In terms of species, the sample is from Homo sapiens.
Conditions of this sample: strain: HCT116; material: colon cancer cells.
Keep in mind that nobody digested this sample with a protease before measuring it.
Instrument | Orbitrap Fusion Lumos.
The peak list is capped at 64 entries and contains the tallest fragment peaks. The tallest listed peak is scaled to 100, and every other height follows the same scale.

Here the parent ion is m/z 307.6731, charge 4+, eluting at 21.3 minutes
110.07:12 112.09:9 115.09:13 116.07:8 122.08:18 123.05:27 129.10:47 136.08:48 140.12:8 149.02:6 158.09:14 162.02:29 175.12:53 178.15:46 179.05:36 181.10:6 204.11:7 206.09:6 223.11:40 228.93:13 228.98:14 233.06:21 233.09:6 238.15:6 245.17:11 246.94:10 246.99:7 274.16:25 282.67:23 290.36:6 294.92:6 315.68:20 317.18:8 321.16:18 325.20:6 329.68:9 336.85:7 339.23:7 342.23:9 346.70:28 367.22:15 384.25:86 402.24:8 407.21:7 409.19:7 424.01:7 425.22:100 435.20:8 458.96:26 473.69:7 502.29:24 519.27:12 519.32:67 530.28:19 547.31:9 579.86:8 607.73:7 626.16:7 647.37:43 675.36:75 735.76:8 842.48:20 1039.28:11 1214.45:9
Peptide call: RARYQKSYR
Conf.: 99%
Formula: C53H86N20O14 | Monoisotopic mass: 1226.6632 Da | Mass error: +0.0 ppm | Protein match: Small ribosomal subunit protein uS9 (RPS16, P62249) | Precursor neutral mass: 1226.663 Da
Interpreted peaks:
110.07 12 ?
112.09 9 imm R-NH3
115.09 13 ?
116.07 8 ?
122.08 18 ?
123.05 27 ?
129.10 47 ?
136.08 48 imm Y
140.12 8 ?
149.02 6 ?
158.09 14 y1-NH3
162.02 29 ?
175.12 53 y1
178.15 46 ?
179.05 36 ?
181.10 6 ?
204.11 7 y3-H2O²⁺
206.09 6 ?
223.11 40 ?
228.93 13 ?
228.98 14 ?
233.06 21 ?
233.09 6 ?
238.15 6 ?
245.17 11 ?
246.94 10 ?
246.99 7 ?
274.16 25 b4²⁺
282.67 23 ?
290.36 6 ?
294.92 6 ?
315.68 20 ?
317.18 8 ?
321.16 18 y2-NH3
325.20 6 ?
329.68 9 b5-NH3²⁺
336.85 7 ?
339.23 7 ?
342.23 9 ?
346.70 28 ?
367.22 15 b3-NH3
384.25 86 b3
402.24 8 b6²⁺
407.21 7 y3-H2O
409.19 7 ?
424.01 7 ?
425.22 100 y3
435.20 8 ?
458.96 26 ?
473.69 7 ?
502.29 24 ?
519.27 12 int. ARYQ
519.32 67 a4
530.28 19 b4-NH3
547.31 9 b4
579.86 8 ?
607.73 7 ?
626.16 7 ?
647.37 43 ?
675.36 75 ?
735.76 8 ?
842.48 20 ?
1039.28 11 ?
1214.45 9 ?